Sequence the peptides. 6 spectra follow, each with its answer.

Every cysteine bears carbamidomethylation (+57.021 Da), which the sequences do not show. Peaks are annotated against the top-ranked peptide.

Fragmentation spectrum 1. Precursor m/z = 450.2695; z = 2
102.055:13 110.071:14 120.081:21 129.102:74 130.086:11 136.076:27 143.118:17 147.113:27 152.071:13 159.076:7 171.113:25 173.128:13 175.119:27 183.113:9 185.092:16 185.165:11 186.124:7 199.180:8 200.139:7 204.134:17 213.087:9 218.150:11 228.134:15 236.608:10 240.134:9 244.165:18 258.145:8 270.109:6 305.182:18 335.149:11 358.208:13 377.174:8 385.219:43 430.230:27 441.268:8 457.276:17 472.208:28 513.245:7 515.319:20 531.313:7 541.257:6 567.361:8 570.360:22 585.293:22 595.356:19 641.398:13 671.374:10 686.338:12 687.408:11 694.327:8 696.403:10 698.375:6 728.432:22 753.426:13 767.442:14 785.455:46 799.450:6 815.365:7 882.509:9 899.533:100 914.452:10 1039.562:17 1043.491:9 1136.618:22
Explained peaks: 147.113 is y(1) +K, 244.165 is y(2) +P, 358.208 is y(3) +N, 457.276 is y(4) +V, 570.360 is y(5) +I, 641.398 is y(6) +A, 728.432 is y(7) +S, 785.455 is y(8) +G, 171.113 is b(2) +LG, 258.145 is b(3) +S, 129.102 is y(1)-H2O, 130.086 is y(1)-NH3, 767.442 is y(8)-H2O, 240.134 is b(3)-H2O, 143.118 is a(2)
Likeliest peptide: LGSAIVNPK at M+1
Confidence in the match: 0.90
Not ruled out: n/a
Intensity explained: 31% | Order taken from the database: none

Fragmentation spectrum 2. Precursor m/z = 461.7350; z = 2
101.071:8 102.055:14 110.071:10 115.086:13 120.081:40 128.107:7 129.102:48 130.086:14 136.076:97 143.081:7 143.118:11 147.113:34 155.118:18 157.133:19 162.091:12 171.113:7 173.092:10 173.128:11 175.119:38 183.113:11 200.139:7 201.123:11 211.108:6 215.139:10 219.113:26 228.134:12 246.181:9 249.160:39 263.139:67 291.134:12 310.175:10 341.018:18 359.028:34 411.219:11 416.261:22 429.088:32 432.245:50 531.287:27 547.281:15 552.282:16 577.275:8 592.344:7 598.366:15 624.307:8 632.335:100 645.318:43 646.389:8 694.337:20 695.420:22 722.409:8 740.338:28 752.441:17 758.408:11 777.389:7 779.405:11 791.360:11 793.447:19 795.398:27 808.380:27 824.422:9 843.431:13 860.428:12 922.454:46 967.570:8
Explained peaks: 147.113 is y(1) +K, 432.245 is y(4) +PST, 694.337 is y(6) +FD, 808.380 is y(7) +N, 228.134 is b(2) +IN, 129.102 is y(1)-H2O, 130.086 is y(1)-NH3, 791.360 is y(7)-NH3, 211.108 is b(2)-NH3, 200.139 is a(2), 120.081 is immonium F
Likeliest peptide: INFDPSTK at M+1
Confidence in the match: 0.90
Not ruled out: n/a
Intensity explained: 20% | Order taken from the database: F3-D4, P5-T7

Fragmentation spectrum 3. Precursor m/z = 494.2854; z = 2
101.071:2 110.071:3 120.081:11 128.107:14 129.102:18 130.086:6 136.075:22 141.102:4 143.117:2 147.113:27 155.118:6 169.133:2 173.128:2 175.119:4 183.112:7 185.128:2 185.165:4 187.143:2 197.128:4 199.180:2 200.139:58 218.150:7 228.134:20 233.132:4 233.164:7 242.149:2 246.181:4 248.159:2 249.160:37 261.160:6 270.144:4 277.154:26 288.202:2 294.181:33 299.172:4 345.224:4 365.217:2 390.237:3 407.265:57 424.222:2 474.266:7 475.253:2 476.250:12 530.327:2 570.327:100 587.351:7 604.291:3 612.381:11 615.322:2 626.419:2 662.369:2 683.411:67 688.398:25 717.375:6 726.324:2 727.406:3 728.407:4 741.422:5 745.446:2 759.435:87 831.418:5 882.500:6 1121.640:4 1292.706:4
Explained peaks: 175.119 is y(1) +R, 345.224 is y(3) +LG, 474.266 is y(4) +E, 587.351 is y(5) +I, 294.181 is y(5)²⁺, 688.398 is y(6) +T, 759.435 is y(7) +A, 228.134 is b(2) +NI, 299.172 is b(3) +A, 570.327 is y(5)-NH3, 741.422 is y(7)-H2O, 200.139 is a(2), 185.128 is internal IA
Likeliest peptide: NIATIELGR at M+1
Confidence in the match: 0.99
Not ruled out: n/a
Intensity explained: 45% | Protein: Histone acetyltransferase (LOC104213468, A0A1U7VHF3) | Order taken from the database: N1-I2, L7-G8

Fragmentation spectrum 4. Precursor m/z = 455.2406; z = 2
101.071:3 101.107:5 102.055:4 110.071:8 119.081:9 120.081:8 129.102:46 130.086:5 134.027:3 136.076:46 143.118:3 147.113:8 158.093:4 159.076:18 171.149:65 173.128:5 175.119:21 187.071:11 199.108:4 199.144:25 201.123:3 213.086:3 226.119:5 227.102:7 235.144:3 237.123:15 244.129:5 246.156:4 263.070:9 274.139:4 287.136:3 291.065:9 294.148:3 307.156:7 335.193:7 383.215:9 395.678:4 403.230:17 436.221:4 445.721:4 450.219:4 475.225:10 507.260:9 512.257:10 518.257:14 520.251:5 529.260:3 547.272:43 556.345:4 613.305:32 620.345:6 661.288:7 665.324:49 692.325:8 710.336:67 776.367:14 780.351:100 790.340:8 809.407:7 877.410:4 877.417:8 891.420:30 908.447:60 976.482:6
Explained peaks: 147.113 is y(1) +K, 335.193 is y(3) +TS, 450.219 is y(4) +D, 547.272 is y(5) +P, 274.139 is y(5)²⁺, 710.336 is y(6) +Y, 809.407 is y(7) +V, 199.144 is b(2) +VV, 129.102 is y(1)-H2O, 130.086 is y(1)-NH3, 529.260 is y(5)-H2O, 692.325 is y(6)-H2O, 171.149 is a(2), 101.107 is immonium K, 136.076 is immonium Y
Likeliest peptide: VVYPDTSK at M+1
Confidence in the match: 0.99
Not ruled out: n/a
Intensity explained: 37% | Order taken from the database: T6-S7

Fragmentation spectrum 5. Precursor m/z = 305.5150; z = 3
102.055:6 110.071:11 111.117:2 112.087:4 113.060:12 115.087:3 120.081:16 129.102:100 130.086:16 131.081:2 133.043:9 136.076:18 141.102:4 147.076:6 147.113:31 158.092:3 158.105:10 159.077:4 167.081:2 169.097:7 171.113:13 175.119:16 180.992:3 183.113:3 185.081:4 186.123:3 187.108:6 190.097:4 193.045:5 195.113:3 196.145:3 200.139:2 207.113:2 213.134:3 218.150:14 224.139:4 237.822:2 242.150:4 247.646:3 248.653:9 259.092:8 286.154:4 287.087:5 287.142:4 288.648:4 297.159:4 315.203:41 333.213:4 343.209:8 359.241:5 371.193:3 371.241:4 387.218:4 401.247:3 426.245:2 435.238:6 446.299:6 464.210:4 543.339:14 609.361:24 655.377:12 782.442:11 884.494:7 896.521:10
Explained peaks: 147.113 is y(1) +K, 218.150 is y(2) +A, 315.203 is y(3) +P, 158.105 is y(3)²⁺, 401.247 is y(7)²⁺, 242.150 is b(2) +[Acetyl]-AK, 371.193 is b(3) +E, 129.102 is y(1)-H2O, 130.086 is y(1)-NH3, 200.139 is y(2)-H2O, 655.377 is y(6)-H2O, 224.139 is b(2)-H2O, 102.055 is immonium E
Likeliest peptide: [Acetyl]-AKETKPAK
Confidence in the match: 0.90
Not ruled out: n/a
Intensity explained: 43% | Order taken from the database: T4-K5

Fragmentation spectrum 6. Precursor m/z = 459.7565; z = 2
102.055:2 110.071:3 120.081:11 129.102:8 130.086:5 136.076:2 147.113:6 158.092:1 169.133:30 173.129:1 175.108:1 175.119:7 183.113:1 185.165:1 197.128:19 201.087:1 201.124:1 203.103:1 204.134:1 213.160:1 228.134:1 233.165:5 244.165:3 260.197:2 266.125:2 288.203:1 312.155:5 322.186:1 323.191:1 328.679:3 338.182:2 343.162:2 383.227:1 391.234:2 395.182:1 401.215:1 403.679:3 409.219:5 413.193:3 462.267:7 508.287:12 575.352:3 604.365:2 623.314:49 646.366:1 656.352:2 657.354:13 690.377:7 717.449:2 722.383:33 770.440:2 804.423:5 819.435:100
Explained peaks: 175.119 is y(1) +R, 288.203 is y(2) +L, 462.267 is y(4) +SS, 575.352 is y(5) +I, 690.377 is y(6) +D, 804.423 is y(7) +N, 228.134 is b(2) +LN, 343.162 is b(3) +D, 158.092 is y(1)-NH3
Likeliest peptide: LNDISSLR at M+1
Confidence in the match: 0.85
Not ruled out: LNDLSLSR at M+1 (confidence 0.05)
Intensity explained: 9% | Order taken from the database: none

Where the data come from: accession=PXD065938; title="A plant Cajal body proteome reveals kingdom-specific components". The sample was sourced from Nicotiana benthamiana. Digestion: trypsin. Peaks come from MaxQuant's processed lists, in which most multiply charged fragments are given as 1+.